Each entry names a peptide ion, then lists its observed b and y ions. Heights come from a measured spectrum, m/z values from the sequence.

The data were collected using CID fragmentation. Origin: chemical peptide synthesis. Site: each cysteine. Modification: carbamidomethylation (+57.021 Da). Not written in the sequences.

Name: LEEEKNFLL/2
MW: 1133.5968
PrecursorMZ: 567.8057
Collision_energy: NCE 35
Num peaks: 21
243.134 30 b2
245.186 9 y2
317.700 1 y5^2
372.177 7 b3
372.182 7 b6^2
382.221 1 y6^2
392.254 2 y3
445.716 19 b7^2
446.742 2 y7^2
501.219 20 b4
502.258 100 b8^2
506.297 2 y4
511.264 4 y8^2
629.314 6 b5
634.392 10 y5
743.357 9 b6
763.435 13 y6
890.425 47 b7
892.477 62 y7
1003.509 42 b8
1021.520 3 y8

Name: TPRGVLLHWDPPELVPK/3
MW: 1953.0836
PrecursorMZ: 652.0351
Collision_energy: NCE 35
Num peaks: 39
199.108 1 b2
244.166 15 y2
256.153 1 b5^2
293.184 1 y5^2
343.234 2 y3
355.209 1 b3
369.237 1 b7^2
390.237 4 y7^2
412.230 1 b4
437.767 18 b8^2
456.318 4 y4
511.299 2 b5
530.806 20 b9^2
540.790 2 y9^2
585.361 4 y5
588.320 100 b10^2
609.319 10 y10^2
624.383 15 b6
636.846 9 b11^2
682.413 3 y6
685.372 2 b12^2
722.403 2 y12^2
737.467 18 b7
749.894 17 b13^2
779.466 61 y7
800.448 2 y14^2
806.436 24 b14^2
855.970 75 b15^2
874.526 9 b8
878.499 2 y15^2
894.493 13 y8
904.496 3 b16^2
927.025 1 y16^2
1060.605 2 b9
1080.572 9 y9
1175.632 13 b10
1217.631 1 y10
1272.685 1 b11
1498.780 1 b13

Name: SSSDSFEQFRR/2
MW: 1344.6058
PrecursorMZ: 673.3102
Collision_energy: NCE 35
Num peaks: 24
262.103 1 b3
331.220 1 y2
368.198 1 y5^2
377.130 1 b4
441.733 2 y6^2
464.162 1 b5
478.288 1 y3
485.249 100 y7^2
542.762 2 y8^2
586.254 3 b10^2
586.278 3 y9^2
606.347 8 y4
611.231 1 b6
629.794 1 y10^2
735.390 1 y5
740.273 1 b7
868.332 1 b8
882.458 1 y6
969.490 1 y7
1015.400 1 b9
1084.517 1 y8
1171.501 6 b10
1171.549 6 y9
1258.581 1 y10